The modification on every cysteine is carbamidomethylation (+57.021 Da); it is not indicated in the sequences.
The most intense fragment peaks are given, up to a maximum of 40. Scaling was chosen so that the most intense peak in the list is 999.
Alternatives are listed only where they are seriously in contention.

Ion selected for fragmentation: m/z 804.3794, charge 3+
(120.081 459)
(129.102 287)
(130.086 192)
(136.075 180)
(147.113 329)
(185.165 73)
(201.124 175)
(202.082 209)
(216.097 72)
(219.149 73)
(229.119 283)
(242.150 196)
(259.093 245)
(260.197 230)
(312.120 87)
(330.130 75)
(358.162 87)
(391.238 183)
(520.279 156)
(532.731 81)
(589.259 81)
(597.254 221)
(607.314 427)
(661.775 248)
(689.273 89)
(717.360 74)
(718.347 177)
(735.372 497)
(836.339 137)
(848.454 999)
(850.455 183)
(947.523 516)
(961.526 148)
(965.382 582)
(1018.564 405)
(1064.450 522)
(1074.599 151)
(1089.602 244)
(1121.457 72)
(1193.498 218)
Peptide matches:
1. SNDDKEFEVEEAAVIQSEMIK (high, 99%)
Modifications: none; Molecular formula: C102H163N25O40S; Precursor mass error: -1.9 ppm; Intensity explained: 90%; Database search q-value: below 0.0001; Precursor neutral mass: 2410.116 Da; Residues the ladder does not order: S1-N2, D3-E6
Explained peaks:
m/z 848.454: y7
m/z 965.382: b8
m/z 1064.450: b9
m/z 947.523: y8
m/z 735.372: y6
m/z 120.081: imm F
m/z 607.314: y5
m/z 1018.564: y9
m/z 147.113: y1
m/z 129.102: y1-H2O
m/z 229.119: int(EV)
m/z 661.775: b11^2
m/z 259.093: int(EE)
m/z 1089.602: y10
m/z 260.197: y2
m/z 597.254: b10^2
m/z 1193.498: b10
m/z 202.082: b2
m/z 242.150: int(IQ)
m/z 130.086: y1-NH3
m/z 391.238: y3
m/z 718.347: y6-NH3
m/z 201.124: int(EV-CO)
m/z 520.279: y4
m/z 836.339: b7
m/z 689.273: b6
m/z 358.162: int(EVE)
m/z 312.120: int(EEA-H2O)
m/z 532.731: b9^2
m/z 330.130: int(EEA)
m/z 717.360: y6-H2O
m/z 216.097: int(QS)

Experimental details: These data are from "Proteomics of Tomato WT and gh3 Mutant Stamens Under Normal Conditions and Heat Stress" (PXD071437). The specimen is from Solanum lycopersicum. The sample was digested using trypsin. Acquired on Q Exactive.